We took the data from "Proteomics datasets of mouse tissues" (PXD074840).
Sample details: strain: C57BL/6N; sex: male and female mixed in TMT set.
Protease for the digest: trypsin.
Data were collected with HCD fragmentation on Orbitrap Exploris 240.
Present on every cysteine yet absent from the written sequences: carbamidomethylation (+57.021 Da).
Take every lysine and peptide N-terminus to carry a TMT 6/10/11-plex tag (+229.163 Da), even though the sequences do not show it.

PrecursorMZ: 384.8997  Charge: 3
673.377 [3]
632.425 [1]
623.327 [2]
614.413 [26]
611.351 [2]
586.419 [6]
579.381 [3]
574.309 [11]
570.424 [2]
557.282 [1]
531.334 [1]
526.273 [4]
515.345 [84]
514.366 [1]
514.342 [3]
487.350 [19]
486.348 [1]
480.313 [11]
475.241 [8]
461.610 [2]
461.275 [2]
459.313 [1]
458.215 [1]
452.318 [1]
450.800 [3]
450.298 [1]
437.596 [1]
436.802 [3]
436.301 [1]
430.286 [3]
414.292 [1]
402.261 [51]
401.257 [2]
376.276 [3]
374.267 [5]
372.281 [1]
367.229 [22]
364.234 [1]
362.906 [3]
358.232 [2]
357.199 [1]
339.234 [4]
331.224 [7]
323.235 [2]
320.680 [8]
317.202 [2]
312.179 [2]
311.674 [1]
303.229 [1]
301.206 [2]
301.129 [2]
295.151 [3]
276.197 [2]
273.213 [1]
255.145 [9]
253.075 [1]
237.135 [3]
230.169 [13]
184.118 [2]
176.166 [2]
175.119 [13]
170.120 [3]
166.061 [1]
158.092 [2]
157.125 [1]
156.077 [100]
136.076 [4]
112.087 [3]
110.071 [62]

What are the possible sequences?
HIVVYHR 99%

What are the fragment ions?
y1 +R = 175.119 | y2 +H = 312.179 | y3 +Y = 475.241 | y4 +V = 574.309 | y5 +V = 673.377 | b1 +H = 367.229 | b1^2 = 184.118 | b2 +I = 480.313 | b3 +V = 579.381 | y1-NH3 = 158.092 | y2-NH3 = 295.151 | y3-NH3 = 458.215 | y4-NH3 = 557.282 | a1 = 339.234 | a2 = 452.318 | H immonium = 110.071 | R-NH3 immonium = 112.087 | Y immonium = 136.076 | whole tag = 230.169

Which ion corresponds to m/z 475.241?
mz=475.241; ion=y3; description=the last 3 residues (YHR), charge 1+